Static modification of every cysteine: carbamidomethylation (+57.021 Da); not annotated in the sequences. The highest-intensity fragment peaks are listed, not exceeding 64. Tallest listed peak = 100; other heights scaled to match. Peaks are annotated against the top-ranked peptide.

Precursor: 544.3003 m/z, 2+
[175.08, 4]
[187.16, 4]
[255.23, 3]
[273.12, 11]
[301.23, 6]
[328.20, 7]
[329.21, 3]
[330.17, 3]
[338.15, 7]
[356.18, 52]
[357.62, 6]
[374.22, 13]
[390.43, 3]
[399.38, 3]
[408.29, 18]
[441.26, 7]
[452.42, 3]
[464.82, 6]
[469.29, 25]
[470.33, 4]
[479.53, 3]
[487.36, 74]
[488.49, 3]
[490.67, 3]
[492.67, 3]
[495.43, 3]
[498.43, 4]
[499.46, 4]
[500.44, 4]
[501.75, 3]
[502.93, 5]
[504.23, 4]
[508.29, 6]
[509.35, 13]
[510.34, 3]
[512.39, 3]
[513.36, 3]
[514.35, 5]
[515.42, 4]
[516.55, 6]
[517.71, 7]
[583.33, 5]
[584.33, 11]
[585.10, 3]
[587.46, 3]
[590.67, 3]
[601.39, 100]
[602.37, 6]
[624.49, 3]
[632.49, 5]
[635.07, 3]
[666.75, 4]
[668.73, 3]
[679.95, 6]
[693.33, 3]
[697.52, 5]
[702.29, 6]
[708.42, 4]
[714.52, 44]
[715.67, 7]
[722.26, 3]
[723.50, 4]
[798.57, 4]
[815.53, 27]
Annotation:
| m/z | ion |
|---|---|
| 175.08 | y1 +R |
| 390.43 | y3 +SK |
| 487.36 | y4 +P |
| 601.39 | y5 +N |
| 714.52 | y6 +I |
| 815.53 | y7 +T |
| 408.29 | y7++ |
| 273.12 | b2 +(+27.99)-ML |
| 374.22 | b3 +T |
| 255.23 | b2-H2O |
| 356.18 | b3-H2O |
| 469.29 | b4-H2O |
| 584.33 | b5-NH3 or y5-NH3 |
| 488.49 | y4 M+1 |
| 602.37 | y5 M+1 |
| 715.67 | y6 M+1 |
Candidate peptides: {"(+27.99)-MLTINPSKR": "90%"}
PTMs: formylation on the N-terminus
Error: +0.4 ppm
Intensity explained: 65%
Bonds covered: 6 of 8
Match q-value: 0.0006
Measured neutral mass: 1086.586 Da
Order taken from the database: M1-L2, S7-K8

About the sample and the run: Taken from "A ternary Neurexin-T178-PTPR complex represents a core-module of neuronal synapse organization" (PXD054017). The study's record names Mus musculus and Rattus norvegicus. Conditions of this sample: material: brain membrane fraction; treatment: affinity purification with anti-RTN4R; method: Orbitrap Elite, CID top10. Peptides were produced with trypsin as the protease. Fragment masses are of low resolution, good to about 0.5 m/z.